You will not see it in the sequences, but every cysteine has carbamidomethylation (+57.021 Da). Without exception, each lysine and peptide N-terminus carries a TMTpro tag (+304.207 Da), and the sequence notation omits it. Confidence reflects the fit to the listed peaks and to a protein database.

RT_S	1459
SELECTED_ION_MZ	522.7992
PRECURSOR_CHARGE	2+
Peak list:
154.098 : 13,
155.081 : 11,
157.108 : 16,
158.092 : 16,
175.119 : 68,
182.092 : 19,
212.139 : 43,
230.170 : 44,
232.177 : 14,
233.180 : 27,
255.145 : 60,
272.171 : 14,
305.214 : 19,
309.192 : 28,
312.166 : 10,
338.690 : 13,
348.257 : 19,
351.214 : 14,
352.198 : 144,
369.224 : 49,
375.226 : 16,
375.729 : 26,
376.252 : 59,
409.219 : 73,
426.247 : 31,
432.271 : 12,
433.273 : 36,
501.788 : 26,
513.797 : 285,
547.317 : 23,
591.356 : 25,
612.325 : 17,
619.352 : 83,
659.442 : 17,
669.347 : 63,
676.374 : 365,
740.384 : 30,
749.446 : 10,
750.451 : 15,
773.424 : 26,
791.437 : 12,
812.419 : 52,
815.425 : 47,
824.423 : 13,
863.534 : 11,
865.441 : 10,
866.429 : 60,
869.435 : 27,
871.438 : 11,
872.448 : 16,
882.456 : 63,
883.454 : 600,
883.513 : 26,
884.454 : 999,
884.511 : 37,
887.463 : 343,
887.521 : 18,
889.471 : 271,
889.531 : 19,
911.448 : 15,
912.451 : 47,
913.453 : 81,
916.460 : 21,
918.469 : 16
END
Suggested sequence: AGWGPPR
Confidence in the match: 99%
PTMs: only the fixed ones
Formula: C42[13C]7H74N12[15N]2O11
Precursor error: +0.1 ppm
Intensity explained: 32%
Bonds covered: 6 of 6
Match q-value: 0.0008
Precursor neutral mass: 1043.584 Da
Stretches of unproven order: none
Peak assignments:
157.108,y1-H2O
158.092,y1-NH3
175.119,y1
255.145,y2-NH3
272.171,y2
305.214,cleaved tag
348.257,a1
351.214,y3-H2O
352.198,y3-NH3
369.224,y3
376.252,b1
409.219,y4-NH3
426.247,y4
433.273,b2
513.797,parent-H2O 2+
591.356,a3
612.325,y5
619.352,b3
669.347,y6
676.374,b4
773.424,b5

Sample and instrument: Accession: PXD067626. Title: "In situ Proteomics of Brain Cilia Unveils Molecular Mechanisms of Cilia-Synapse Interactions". The sample was taken from Mus musculus. Sample details: extract: streptavidin-enriched biotinylated proteins; fraction: fraction 9. Proteins were proteolysed with trypsin. Peptide fragmentation: HCD.